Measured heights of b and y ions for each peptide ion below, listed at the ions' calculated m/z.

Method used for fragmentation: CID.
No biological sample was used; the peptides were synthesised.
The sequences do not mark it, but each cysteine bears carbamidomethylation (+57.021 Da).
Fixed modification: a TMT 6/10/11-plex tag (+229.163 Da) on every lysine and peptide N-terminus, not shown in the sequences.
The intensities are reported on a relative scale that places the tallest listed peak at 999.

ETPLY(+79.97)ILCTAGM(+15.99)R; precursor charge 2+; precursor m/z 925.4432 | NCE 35
322.15 <40>(y(2))  359.21 <569>(b(1))  379.18 <90>(y(3))  450.21 <80>(y(4))  460.26 <939>(b(2))
469.23 <30>(y(8)^2)  551.26 <150>(y(5))  557.31 <20>(b(3))  590.75 <10>(y(9)^2)  647.29 <210>(y(10)^2)
670.40 <170>(b(4))  695.82 <40>(y(11)^2)  711.29 <260>(y(6))  746.34 <40>(y(12)^2)  824.38 <260>(y(7))
913.43 <150>(b(5))  937.46 <80>(y(8))  1026.51 <300>(b(6))  1139.60 <509>(b(7))  1180.49 <100>(y(9))
1293.57 <70>(y(10))  1299.63 <200>(b(8))  1390.63 <999>(y(11))  1400.67 <20>(b(9))  1471.71 <60>(b(10))
1491.67 <350>(y(12))  1528.73 <60>(b(11))  1675.77 <90>(b(12))

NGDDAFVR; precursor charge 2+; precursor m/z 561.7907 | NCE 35
175.12 <60>(y(1))  274.19 <20>(y(2))  344.21 <40>(b(1))  401.23 <20>(b(2))  421.26 <20>(y(3))
492.29 <999>(y(4))  516.26 <410>(b(3))  607.32 <370>(y(5))  631.29 <869>(b(4))  702.33 <140>(b(5))
722.35 <10>(y(6))  779.37 <50>(y(7))  849.39 <250>(b(6))  948.46 <180>(b(7))

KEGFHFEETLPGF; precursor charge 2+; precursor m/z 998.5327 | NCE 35
320.16 <20>(y(3))  587.43 <30>(b(1))  602.85 <40>(b(6)^2)  667.37 <160>(b(7)^2)  716.47 <30>(b(2))
731.89 <170>(b(8)^2)  773.49 <999>(b(3))  782.41 <300>(b(9)^2)  838.96 <849>(b(10)^2)  887.48 <40>(b(11)^2)
915.99 <90>(b(12)^2)  920.56 <40>(b(4))  1057.62 <40>(b(5))  1204.69 <20>(b(6))  1333.73 <20>(b(7))
1462.77 <10>(b(8))  1563.82 <10>(b(9))  1676.90 <50>(b(10))

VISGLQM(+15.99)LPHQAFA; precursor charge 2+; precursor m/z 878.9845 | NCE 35
329.24 <70>(b(1))  436.22 <20>(y(4))  442.32 <70>(b(2))  529.35 <70>(b(3))  573.28 <90>(y(5))
586.38 <40>(b(4))  614.81 <40>(y(11)^2)  658.33 <40>(y(12)^2)  661.38 <190>(b(10)^2)  670.33 <430>(y(6))
699.46 <120>(b(5))  714.87 <70>(y(13)^2)  725.41 <629>(b(11)^2)  760.93 <739>(b(12)^2)  783.41 <130>(y(7))
827.52 <120>(b(6))  834.46 <999>(b(13)^2)  930.45 <40>(y(8))  974.55 <110>(b(7))  1058.51 <20>(y(9))
1087.64 <370>(b(8))  1171.59 <20>(y(10))  1184.69 <40>(b(9))  1228.61 <20>(y(11))  1315.65 <30>(y(12))
1321.75 <50>(b(10))  1428.73 <20>(y(13))

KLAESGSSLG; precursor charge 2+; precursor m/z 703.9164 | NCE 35
494.32 <80>(b(5)^2)  522.83 <130>(b(6)^2)  566.34 <270>(b(7)^2)  587.43 <110>(b(1))  609.86 <999>(b(8)^2)
636.28 <10>(y(7))  666.40 <460>(b(9)^2)  771.55 <50>(b(3))  900.59 <90>(b(4))  987.62 <30>(b(5))
1044.65 <30>(b(6))  1131.68 <40>(b(7))  1218.71 <20>(b(8))

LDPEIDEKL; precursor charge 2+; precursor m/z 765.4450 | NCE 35
343.25 <90>(b(1))  458.28 <999>(b(2))  488.28 <30>(y(6)^2)  489.36 <100>(y(2))  618.40 <310>(y(3))
684.38 <60>(b(4))  699.90 <140>(b(8)^2)  733.43 <90>(y(4))  797.46 <30>(b(5))  846.51 <70>(y(5))
912.49 <250>(b(6))  1041.53 <50>(b(7))  1072.61 <959>(y(7))  1187.64 <70>(y(8))

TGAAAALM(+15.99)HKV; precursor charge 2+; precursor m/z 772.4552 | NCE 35
475.34 <200>(y(2))  530.31 <200>(b(4))  601.35 <200>(b(5))  612.40 <400>(y(3))  672.39 <400>(b(6))
713.92 <999>(b(10)^2)  785.47 <200>(b(7))